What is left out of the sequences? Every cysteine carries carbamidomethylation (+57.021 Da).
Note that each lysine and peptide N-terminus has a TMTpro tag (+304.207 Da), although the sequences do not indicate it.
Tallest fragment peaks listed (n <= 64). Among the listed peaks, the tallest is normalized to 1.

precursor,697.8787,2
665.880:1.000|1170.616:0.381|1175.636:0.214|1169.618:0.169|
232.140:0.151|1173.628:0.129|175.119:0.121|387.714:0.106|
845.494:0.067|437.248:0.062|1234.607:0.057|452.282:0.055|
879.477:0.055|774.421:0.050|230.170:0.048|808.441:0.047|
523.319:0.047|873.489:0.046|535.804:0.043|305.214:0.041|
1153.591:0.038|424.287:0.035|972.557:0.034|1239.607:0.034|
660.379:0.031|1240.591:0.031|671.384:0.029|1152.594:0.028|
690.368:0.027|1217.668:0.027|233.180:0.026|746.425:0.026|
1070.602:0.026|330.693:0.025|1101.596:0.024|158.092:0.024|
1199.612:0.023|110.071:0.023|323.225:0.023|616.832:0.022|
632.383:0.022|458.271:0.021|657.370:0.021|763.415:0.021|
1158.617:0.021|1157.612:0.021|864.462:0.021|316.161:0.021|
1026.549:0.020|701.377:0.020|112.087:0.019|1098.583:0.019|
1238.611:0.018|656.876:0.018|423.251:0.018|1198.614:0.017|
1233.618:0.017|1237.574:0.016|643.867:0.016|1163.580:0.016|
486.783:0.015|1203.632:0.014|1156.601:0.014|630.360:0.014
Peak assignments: 110.071 = immonium H, 112.087 = immonium R-NH3, 158.092 = y1-NH3, 175.119 = y1, 305.214 = whole tag, 387.714 = b4^2, 424.287 = a1, 437.248 = b5^2, 452.282 = b1, 458.271 = y4-CH4SO, 486.783 = b6^2, 523.319 = b2, 632.383 = a3, 660.379 = b3, 665.880 = parent-CH4SO^2, 671.384 = y6-CH4SO, 746.425 = a4, 774.421 = b4, 808.441 = y7-CH4SO, 845.494 = a5, 873.489 = b5, 879.477 = y8-CH4SO, 972.557 = b6
Candidates: {"FAHNVVTM(ox)R": 0.99}
PTMs: oxidation on M8; Formula: C55[13C]7H100N16[15N]2O16S; Precursor mass error: -2.3 ppm; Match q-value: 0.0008; From protein: Inter-alpha-trypsin inhibitor heavy chain H3 (ITIH3, Q06033); Residues: 58-66; Organism: Homo sapiens; Precursor neutral mass: 1393.743 Da; Order not fixed by the main ion series: T7-M8

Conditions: The analysed material came from Homo sapiens. The peptides come from proteins digested with trypsin. Fragmentation by HCD; spectra measured on Orbitrap Exploris 480.